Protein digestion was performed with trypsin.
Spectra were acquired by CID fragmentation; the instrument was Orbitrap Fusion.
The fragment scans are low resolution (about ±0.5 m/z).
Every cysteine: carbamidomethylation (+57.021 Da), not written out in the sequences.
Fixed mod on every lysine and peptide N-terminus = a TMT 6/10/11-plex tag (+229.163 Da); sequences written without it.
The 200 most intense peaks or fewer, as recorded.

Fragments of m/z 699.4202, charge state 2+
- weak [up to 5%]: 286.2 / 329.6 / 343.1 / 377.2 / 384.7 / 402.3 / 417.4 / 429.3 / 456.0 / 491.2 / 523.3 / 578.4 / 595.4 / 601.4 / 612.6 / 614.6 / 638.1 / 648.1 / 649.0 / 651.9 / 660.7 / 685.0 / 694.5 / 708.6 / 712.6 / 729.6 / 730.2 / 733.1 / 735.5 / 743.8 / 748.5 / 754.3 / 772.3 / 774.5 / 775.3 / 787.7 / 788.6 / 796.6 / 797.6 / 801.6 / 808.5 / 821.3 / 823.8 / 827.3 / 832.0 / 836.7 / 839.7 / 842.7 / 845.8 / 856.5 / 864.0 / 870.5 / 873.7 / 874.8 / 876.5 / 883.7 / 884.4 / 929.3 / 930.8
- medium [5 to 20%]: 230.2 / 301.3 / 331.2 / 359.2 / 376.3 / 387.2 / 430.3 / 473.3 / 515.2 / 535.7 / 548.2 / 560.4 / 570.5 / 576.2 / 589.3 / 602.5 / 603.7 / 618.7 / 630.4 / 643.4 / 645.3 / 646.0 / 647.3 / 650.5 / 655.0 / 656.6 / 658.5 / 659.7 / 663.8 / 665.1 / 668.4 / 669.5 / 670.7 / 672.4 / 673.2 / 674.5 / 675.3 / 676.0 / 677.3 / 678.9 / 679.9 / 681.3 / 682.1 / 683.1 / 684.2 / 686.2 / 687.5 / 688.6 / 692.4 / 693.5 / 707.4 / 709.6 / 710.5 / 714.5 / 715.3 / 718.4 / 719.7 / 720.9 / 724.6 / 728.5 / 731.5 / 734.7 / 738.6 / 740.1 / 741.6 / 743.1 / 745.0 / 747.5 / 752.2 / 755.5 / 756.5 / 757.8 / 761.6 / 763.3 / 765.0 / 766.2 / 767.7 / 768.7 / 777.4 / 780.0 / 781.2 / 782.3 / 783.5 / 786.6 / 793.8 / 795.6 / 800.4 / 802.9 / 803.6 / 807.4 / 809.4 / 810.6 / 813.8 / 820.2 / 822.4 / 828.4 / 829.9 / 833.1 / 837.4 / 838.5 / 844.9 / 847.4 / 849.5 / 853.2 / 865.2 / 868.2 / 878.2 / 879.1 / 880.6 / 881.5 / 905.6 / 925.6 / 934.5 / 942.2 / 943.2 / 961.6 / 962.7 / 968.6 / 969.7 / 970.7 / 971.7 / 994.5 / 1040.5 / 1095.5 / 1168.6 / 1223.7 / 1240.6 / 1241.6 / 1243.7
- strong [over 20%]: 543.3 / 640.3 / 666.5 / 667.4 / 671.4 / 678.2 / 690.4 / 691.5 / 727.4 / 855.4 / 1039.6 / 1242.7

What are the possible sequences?
EALQPLLTQR (confidence 99%)

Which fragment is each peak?
331.2  a1
359.2  b1
387.2  y3-NH3
430.3  b2
543.3  b3
630.4  y5
643.4  a4
671.4  b4
672.4  b4 13C
690.4  prec-H2O^2+
727.4  y6
728.5  y6 13C
837.4  y7-H2O
855.4  y7
856.5  y7 13C
881.5  b6
968.6  y8
969.7  y8 13C
994.5  b7
1039.6  y9
1040.5  y9 13C
1223.7  b9

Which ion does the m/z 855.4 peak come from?
The signal at m/z 855.4 corresponds to y7, namely the last 7 residues (QPLLTQR), charge 1+.

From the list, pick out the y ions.
y5, y6, y7, y8 and y9.